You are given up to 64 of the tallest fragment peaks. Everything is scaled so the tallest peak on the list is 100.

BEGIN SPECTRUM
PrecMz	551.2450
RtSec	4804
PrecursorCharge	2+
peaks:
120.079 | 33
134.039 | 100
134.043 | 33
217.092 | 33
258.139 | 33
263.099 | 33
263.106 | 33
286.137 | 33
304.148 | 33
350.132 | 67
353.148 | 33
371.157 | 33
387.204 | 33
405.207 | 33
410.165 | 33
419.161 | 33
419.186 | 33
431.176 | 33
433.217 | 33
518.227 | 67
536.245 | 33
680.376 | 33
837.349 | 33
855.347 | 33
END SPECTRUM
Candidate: FDSSVFDGLD
Est. probability: 0.99
Lower-ranked matches: nothing close
Monoisotopic mass: 1100.4662 Da
Explained intensity: 46%
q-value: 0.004
Protein: Chlorophyll a-b binding protein, chloroplastic (lhcb5, Q9FEK6)
Observed mass: 1100.475 Da
Peptide ends: one end was not made by the enzyme
Order taken from the database: F1-D2, S4-D7
Labelled peaks: 134.043 y1; 304.148 y3; 263.099 b2; 350.132 b3; 855.347 b8; 286.137 y3-H2O; 419.161 b4-H2O; 518.227 b5-H2O; 837.349 b8-H2O; 419.186 VFDG internal; 120.079 imm F

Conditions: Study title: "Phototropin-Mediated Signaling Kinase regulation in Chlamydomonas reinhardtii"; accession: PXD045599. The sample was taken from Chlamydomonas reinhardtii. Proteins were subjected to digestion with trypsin. MS instrument: TripleTOF 5600.